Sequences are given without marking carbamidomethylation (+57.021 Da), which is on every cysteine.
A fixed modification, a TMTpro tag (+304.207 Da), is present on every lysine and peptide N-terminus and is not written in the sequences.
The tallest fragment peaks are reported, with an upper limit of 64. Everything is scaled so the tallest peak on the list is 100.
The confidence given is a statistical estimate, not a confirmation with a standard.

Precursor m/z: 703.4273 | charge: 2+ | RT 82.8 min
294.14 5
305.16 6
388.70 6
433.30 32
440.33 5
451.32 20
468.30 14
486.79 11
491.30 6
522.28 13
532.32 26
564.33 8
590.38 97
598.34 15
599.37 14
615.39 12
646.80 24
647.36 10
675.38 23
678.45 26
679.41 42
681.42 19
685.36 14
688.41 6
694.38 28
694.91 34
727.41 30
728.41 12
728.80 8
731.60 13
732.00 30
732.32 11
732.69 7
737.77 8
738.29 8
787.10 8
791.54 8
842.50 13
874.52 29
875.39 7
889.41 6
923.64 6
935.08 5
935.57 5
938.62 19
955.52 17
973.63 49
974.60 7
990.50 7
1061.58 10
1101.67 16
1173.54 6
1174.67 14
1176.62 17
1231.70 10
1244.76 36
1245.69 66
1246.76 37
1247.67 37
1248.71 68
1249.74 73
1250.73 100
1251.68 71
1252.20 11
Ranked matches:
  QVFPLTALGR (0.99)
Mass error: -0.9 ppm
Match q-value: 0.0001
Stretches of unproven order: P4-L5
Peak annotations:
* 727.41 = y(7)
* 874.52 = y(8)
* 973.63 = y(9)
* 433.30 = b(1)
* 532.32 = b(2)
* 679.41 = b(3)
* 889.41 = b(5)
* 990.50 = b(6)
* 1061.58 = b(7)
* 1174.67 = b(8)
* 1231.70 = b(9)
* 694.91 = p-H2O(2+)
* 728.41 = y(7) M+1
* 875.39 = y(8) M+1
* 974.60 = y(9) M+1

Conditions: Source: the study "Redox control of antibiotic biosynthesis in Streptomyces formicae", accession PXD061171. Organism(s): Streptomyces formicae. Sample conditions: material: whole-cell biomass; medium: SFM agar; time: 5 days growth. Proteins were cut into peptides with trypsin. Which instrument and fragmentation? Orbitrap Eclipse and CID. Low-resolution MS/MS; allow 0.5 m/z on fragment masses.